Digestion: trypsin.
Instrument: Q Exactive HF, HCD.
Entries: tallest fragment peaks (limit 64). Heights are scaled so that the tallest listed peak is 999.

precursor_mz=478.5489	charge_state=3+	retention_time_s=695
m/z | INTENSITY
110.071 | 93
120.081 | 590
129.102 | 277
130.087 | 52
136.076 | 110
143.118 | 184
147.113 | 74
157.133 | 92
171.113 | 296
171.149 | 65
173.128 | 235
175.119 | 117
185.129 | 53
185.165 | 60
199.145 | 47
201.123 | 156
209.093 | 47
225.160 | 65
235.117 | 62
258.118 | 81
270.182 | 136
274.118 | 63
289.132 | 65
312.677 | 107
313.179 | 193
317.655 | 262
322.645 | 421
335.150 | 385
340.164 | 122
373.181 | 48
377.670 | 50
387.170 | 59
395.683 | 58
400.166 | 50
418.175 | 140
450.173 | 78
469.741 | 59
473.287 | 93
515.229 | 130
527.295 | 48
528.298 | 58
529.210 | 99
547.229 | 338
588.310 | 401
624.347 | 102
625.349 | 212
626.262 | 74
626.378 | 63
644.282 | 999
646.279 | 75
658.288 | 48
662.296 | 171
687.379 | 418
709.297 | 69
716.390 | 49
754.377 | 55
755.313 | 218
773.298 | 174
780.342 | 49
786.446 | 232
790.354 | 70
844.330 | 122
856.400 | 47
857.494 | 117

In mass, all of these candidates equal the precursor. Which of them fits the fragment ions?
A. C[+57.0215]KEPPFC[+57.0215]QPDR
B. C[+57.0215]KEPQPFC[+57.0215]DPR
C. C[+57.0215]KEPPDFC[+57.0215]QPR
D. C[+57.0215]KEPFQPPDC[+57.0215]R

C[+57.0215]KEPFQPPDC[+57.0215]R, listed as D. Match counts for b and y ions: 5 for A, 7 for B, 5 for C and 14 for D.

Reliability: 99%
Fragment annotation: 175.119 (y1) | 335.150 (y2) | 450.173 (y3) | 547.229 (y4) | 274.118 (y4²⁺) | 644.282 (y5) | 322.645 (y5²⁺) | 289.132 (b2) | 418.175 (b3) | 515.229 (b4) | 258.118 (b4²⁺) | 662.296 (b5) | 790.354 (b6) | 395.683 (b6²⁺) | 755.313 (y6-NH3) | 377.670 (y6-H2O²⁺) | 400.166 (b3-H2O) | 387.170 (b6-NH3²⁺) | 120.081 (immonium F)